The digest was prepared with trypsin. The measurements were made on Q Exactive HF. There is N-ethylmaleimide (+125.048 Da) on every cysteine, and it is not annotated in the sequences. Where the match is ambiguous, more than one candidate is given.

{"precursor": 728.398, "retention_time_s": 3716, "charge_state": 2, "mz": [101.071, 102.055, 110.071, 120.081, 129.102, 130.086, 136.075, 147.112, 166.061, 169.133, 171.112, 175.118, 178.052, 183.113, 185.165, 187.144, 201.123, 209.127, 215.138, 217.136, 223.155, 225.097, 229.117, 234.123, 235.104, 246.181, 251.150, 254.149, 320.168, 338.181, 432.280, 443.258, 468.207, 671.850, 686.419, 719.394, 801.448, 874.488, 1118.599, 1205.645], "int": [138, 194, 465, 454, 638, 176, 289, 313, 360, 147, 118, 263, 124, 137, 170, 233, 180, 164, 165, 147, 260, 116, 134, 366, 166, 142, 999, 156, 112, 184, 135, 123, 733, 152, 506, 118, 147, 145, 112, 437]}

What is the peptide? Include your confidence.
{"LHSMIVDLDSVVK": "high"}

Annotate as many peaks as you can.
251.15 (b2), 129.10 (y1-H2O), 110.07 (imm(H)), 1205.65 (y11), 147.11 (y1), 223.16 (a2), 338.18 (b3), 130.09 (y1-NH3), 671.85 (y12++), 874.49 (y8), 246.18 (y2), 432.28 (y4), 719.39 (precursor-H2O++), 1118.60 (y10), 320.17 (b3-H2O)